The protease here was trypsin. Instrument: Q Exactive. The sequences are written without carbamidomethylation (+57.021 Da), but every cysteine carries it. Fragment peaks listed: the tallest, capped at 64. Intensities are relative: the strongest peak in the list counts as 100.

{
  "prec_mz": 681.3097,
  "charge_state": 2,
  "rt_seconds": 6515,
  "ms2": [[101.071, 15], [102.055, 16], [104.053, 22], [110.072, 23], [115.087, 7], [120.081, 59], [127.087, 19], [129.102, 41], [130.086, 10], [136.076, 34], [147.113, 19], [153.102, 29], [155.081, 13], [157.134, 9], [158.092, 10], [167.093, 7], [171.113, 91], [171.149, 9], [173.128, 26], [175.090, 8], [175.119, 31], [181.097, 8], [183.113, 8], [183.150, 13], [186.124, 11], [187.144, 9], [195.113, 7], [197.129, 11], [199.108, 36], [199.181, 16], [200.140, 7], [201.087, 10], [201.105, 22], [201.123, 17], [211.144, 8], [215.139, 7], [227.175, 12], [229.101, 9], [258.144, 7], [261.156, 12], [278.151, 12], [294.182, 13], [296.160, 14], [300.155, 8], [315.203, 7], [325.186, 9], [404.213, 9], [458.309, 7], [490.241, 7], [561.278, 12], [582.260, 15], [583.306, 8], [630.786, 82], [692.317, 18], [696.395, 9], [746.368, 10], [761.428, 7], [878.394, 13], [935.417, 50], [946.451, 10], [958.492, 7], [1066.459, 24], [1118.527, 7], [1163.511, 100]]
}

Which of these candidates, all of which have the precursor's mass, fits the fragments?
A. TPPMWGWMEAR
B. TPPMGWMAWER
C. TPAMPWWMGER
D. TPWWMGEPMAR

Chosen: B (TPPMGWMAWER). Matched b and y ion counts: 9 for A, 12 for B, 5 for C and 5 for D.

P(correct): 99%
Fragment matches: imm(E) 102.055, imm(M) 104.053, y1-NH3 158.092, a2 171.113, y1 175.119, b2-H2O 181.097, int. PP 195.113, b2 199.108, int. PM-CO 201.105, int. PM 229.101, b3-H2O 278.151, b3 296.160, y3 490.241, y4 561.278, y9(2+) 582.260, y10(2+) 630.786, y5 692.317, y6 878.394, y7 935.417, y8 1066.459, y9 1163.511
Probably mixed in: ILTESGLPITAAENLDDAAK, charge 3, m/z 681.36; its peaks: y1 147.113, b2 227.175, y4 404.213, y7 746.368, y9 946.451, y11 1118.527